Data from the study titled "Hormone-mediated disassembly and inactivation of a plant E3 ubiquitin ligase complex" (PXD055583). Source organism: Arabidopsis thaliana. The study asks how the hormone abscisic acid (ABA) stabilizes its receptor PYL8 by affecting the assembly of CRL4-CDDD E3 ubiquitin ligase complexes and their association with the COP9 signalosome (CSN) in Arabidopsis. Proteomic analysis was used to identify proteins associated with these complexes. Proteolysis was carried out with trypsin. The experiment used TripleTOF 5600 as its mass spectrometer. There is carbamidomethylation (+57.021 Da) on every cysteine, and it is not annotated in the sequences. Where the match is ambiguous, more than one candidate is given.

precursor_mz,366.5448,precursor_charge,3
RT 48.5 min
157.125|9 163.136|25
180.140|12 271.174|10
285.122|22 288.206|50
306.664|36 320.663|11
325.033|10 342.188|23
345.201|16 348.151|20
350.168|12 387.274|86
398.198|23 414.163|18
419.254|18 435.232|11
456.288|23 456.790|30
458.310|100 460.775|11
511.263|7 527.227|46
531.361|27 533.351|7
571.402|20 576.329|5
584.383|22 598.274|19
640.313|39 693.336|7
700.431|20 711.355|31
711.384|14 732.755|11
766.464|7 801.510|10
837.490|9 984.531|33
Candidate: LM[Oxidation]HELAVLR [confident]
Modifications: oxidation on M2
Formula: C48H84N14O13S
Explained intensity: 53%
Bond coverage: 7 of 8
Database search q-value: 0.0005
Observed mass: 1096.613 Da
Stretches of unproven order: L8-R9
Fragment annotation:
271.174 → y(2)-NH3
288.206 → y(2)
320.663 → b(5) 2+
387.274 → y(3)
419.254 → y(7) 2+
458.310 → y(4)
527.227 → b(4)
571.402 → y(5)
640.313 → b(5)
693.336 → b(6)-H2O
700.431 → y(6)
711.355 → b(6)
837.490 → y(7)
984.531 → y(8)